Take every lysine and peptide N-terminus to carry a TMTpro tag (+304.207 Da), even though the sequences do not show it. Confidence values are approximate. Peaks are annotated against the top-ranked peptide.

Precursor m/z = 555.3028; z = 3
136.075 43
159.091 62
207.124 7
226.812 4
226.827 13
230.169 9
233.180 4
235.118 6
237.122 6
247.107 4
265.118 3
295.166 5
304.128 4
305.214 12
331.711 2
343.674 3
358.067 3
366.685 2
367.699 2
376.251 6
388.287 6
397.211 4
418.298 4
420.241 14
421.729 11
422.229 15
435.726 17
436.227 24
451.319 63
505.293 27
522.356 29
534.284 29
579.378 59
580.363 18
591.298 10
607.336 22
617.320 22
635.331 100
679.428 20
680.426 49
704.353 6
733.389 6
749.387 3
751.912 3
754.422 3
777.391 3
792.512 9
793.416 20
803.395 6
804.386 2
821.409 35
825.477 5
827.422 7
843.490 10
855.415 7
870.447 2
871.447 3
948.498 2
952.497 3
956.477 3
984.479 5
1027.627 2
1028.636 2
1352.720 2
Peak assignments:
451.32,y1 +K
522.36,y2 +A
579.38,y3 +G
680.43,y4 +T
843.49,y5 +Y
420.24,b1 +D
534.28,b2 +N
635.33,b3 +T
821.41,b4 +W
984.48,b5 +Y
331.71,y4-H2O 2+
825.48,y5-H2O
617.32,b3-H2O
803.40,b4-H2O
804.39,b4-NH3
607.34,a3
793.42,a4
956.48,a5
237.12,int. YT-CO
247.11,int. YT-H2O
265.12,int. YT
136.08,imm Y
159.09,imm W
305.21,tag ion
Putative peptide: DNTWYTGAK
Assignment confidence: 99%
PTMs: only the fixed ones; Elemental formula: C63[13C]14H116N14[15N]4O22; Error: +0.2 ppm; Intensity explained: 68%; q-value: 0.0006
Probable second peptide in the scan: AEMPHLVEK/3 at m/z 554.66, with b2 505.29, y2 580.36, y3 679.43, b4 733.39, y4 792.51, b5 870.45

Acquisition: Proteolytic enzyme: trypsin. The data come from Orbitrap Fusion Lumos.